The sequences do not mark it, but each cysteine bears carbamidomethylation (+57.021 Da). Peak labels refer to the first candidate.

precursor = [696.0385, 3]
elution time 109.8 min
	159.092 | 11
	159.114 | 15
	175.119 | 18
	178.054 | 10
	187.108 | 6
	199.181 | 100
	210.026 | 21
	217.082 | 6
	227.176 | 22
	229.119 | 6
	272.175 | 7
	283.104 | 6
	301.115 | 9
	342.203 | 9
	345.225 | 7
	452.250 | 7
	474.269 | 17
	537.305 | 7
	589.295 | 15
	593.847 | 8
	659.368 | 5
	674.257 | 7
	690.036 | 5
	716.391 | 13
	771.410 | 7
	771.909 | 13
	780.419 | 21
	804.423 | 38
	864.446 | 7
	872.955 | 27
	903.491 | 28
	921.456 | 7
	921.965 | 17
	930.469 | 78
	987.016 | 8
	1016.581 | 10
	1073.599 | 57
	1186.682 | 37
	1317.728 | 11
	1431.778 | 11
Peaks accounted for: 175.119 y1 +R, 345.225 y3 +AV, 474.269 y4 +E, 589.295 y5 +D, 804.423 y7 +SK, 903.491 y8 +V, 452.250 y8++, 1016.581 y9 +L, 1073.599 y10 +G, 537.305 y10++, 1186.682 y11 +L, 593.847 y11++, 1317.728 y12 +M, 659.368 y12++, 1431.778 y13 +N, 716.391 y13++, 780.419 y14++ +Q, 872.955 y16++ +GQ, 930.469 y17++ +D, 987.016 y18++ +I, 227.176 b2 +LI, 342.203 b3 +D, 771.410 y14-H2O++, 771.909 y14-NH3++, 864.446 y16-NH3++, 921.456 y17-H2O++, 921.965 y17-NH3++, 199.181 a2, 690.036 prec-H2O+++, 159.114 int VS-CO, 187.108 int VS, 229.119 int ID, 301.115 int DGQ
Candidate: LIDGQQNMLGLVSKDEAVR
Certainty: 99%
Also possible: none found
Mods: none
Backbone bonds with an ion: 15 of 18
Measured neutral mass: 2085.094 Da

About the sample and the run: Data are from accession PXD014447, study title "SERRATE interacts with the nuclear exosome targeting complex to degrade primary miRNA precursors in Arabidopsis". Taxonomy: Arabidopsis thaliana. The proteins had been digested by trypsin. Measurements were performed with Q Exactive as the instrument.